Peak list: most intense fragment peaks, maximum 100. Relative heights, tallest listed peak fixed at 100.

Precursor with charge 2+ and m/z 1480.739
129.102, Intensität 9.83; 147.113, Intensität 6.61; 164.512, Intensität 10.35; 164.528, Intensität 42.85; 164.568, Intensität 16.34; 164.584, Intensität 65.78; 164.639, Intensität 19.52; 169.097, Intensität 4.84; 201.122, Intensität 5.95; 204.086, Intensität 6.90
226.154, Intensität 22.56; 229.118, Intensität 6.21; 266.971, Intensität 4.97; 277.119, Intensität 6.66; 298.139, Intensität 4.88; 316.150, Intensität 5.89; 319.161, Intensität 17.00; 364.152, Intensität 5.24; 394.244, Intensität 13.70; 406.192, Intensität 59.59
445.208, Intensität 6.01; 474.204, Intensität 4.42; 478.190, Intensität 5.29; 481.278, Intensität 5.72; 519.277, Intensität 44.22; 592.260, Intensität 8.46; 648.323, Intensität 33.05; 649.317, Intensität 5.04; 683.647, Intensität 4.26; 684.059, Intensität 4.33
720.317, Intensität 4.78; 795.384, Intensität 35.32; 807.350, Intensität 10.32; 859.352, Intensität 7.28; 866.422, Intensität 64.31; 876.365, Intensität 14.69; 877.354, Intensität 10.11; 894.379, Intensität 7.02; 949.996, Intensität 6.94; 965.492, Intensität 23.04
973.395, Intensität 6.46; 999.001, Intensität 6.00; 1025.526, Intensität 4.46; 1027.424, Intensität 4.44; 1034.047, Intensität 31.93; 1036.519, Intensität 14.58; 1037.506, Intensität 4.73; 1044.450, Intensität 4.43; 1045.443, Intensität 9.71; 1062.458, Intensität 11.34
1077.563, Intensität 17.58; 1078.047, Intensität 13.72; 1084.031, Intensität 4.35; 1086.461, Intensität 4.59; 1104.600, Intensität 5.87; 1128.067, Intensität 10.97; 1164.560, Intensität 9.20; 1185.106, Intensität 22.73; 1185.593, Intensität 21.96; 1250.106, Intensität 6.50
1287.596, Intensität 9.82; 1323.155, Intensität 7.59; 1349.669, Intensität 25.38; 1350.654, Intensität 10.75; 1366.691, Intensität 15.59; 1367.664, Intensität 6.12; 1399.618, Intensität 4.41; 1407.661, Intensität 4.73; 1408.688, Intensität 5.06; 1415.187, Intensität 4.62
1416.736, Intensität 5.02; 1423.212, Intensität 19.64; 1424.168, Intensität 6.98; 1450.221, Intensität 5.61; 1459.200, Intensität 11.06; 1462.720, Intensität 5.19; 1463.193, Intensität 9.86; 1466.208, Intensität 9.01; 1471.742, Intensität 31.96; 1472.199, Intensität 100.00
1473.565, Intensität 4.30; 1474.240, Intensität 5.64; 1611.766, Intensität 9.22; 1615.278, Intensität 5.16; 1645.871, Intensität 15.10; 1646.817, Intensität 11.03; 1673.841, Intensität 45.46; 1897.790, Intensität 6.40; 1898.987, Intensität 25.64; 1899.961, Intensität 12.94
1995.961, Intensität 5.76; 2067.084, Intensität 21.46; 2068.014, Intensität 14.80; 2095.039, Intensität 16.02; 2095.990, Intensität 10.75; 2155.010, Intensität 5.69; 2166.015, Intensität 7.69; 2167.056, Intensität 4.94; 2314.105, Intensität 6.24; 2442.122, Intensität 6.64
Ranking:
1. DISFENTSPAPKPGAVGQQAVAFEISGDK	99%
Formula: C130H202N34O45; Monoisotopic mass: 2959.4563 Da; Matched intensity: 63%; Bond coverage: 18 of 28; Protein match: Pectinesterase (AXG93_2931s1060, A0A176VVN6)
What each peak is: 1472.199 [precursor-NH3++], 866.422 [y8], 406.192 [y4], 1673.841 [y17], 519.277 [y5], 795.384 [y7], 648.323 [y6], 1471.742 [precursor-H2O++], 1034.047 [y21++], 1898.987 [y19], 1349.669 [y13], 965.492 [y9], 1185.106 [y24++], 226.154 [internal PK], 2067.084 [y21], 1423.212 [y28++], 1077.563 [y22++], 319.161 [y3], 2095.039 [b21], 1366.691 [y27++], 876.365 [b8-H2O], 1036.519 [y10], 394.244 [internal PAPK], 1062.458 [b10], 807.350 [b7], 877.354 [b8-NH3], 129.102 [y1-H2O], 1045.443 [b10-NH3], 592.260 [b5], 1323.155 [y26++], 894.379 [b8], 949.996 [y19++], 277.119 [internal FE], 147.113 [y1], 229.118 [b2], 1367.664 [b13-NH3], 445.208 [b4-H2O], 201.122 [a2], 316.150 [b3], 1995.961 [b20], 478.190 [internal SFEN], 364.152 [internal SFE], 298.139 [b3-H2O], 169.097 [internal PA], 1407.661 [b28++], 1025.526 [y21-NH3++], 1044.450 [b10-H2O]

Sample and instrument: The sample was taken from Marchantia polymorpha. Conditions of this sample: run type: fraction series; material: thallus with rhizoids; pooled conditions: Tak-1, Tak-2, Mpfer-1, Mpmri-1; extract: strong cation exchange fractionation; fraction: SCX fraction 5. Enzyme used for proteolysis: trypsin. How were the spectra acquired? On Q Exactive Plus, using HCD.